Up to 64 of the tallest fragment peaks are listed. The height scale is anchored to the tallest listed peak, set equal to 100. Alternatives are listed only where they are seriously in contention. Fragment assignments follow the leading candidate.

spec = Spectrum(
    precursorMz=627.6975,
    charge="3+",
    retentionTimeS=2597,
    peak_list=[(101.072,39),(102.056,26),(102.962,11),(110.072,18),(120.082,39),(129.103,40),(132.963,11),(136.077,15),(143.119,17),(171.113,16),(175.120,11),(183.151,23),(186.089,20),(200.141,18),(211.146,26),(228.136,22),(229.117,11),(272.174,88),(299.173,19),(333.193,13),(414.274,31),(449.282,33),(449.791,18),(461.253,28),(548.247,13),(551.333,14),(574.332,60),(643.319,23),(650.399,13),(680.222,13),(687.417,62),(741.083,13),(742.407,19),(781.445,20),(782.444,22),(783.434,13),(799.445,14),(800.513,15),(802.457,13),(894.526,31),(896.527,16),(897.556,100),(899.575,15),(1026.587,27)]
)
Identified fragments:
y1 +R: 175.120
y3 +TG: 333.193
y4 +Q: 461.253
y5 +L: 574.332
y6 +I: 687.417
y7 +L: 800.513
y8 +P: 897.556
y8++: 449.282
y9 +E: 1026.587
b7: 643.319
b8 +V: 742.407
y17-H2O++: 896.527
immonium Q: 101.072
immonium E: 102.056
Suggested sequence: AMQAGLAVLEPLILQTGR
How sure: 99%
Modifications: none
Formula: C83H145N23O24S
Calculated monoisotopic mass: 1880.0554 Da
Precursor error: +8.1 ppm
Explained intensity: 43%
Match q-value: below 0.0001
From protein: Cobalamin (Vitamin B12)-binding domain protein (DEACI_1352, A0A8S0WN45)
Residues: 67-84
Observed mass: 1880.071 Da
Likely co-fragmented peptide: GAVANLVEKVFQENIIMVHPAVK (4+, m/z 627.36): b3 228.136, b4 299.173, y4 414.274, y5 551.333, y6 650.399, y7 781.445, y8 894.526

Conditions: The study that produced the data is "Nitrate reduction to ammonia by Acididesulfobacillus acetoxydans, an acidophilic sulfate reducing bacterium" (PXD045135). Derived from Acididesulfobacillus acetoxydans. Conditions of this sample: strain: DSM 29876; material: cells; medium: anoxic basal medium with glycerol and yeast extract; time: mid-exponential phase; treatment: nitrate as electron acceptor (20 mM nitrate). Peptides were produced with trypsin as the protease. Precursors were fragmented using HCD; instrument: Orbitrap Exploris 480.